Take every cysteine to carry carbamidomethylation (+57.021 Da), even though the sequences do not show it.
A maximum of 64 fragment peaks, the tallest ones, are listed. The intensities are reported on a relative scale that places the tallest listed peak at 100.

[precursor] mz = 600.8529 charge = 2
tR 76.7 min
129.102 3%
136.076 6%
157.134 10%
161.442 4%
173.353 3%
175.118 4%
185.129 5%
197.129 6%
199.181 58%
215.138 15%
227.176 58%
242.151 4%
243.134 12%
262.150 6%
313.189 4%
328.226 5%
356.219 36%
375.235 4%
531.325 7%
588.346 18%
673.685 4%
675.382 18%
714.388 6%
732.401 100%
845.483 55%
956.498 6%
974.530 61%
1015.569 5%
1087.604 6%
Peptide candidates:
* LLEIGSGGVISR: confident, 99%
Modified residues: none; Calculated monoisotopic mass: 1199.6874 Da; Mass error: +3.2 ppm; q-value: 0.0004; From protein: Nicotinamide N-methyltransferase (BV898_14992, A0A9X6RJU1); Taxon: Hypsibius exemplaris
Assigned peaks:
175.12 y1
199.18 a2
215.14 internal LE-CO
227.18 b2
243.13 internal LE
262.15 y2
328.23 a3
356.22 b3
375.24 y3
531.33 y5
588.35 y6
675.38 y7
714.39 y8-H2O
732.40 y8
845.48 y9
974.53 y10
1087.60 y11

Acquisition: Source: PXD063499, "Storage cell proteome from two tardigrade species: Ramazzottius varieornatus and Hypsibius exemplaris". Organisms in this study: Ramazzottius varieornatus and Hypsibius exemplaris. Two tardigrade species with different desiccation tolerance were compared by proteomics of their isolated storage cells, aiming to identify protein differences that could explain the tolerance disparity. Storage cells were isolated from starved adult animals of each species. Recorded for this sample: material: storage cells; treatment: starved 48 h. Proteolysis: trypsin. Which instrument and fragmentation? Orbitrap Exploris 480 and HCD.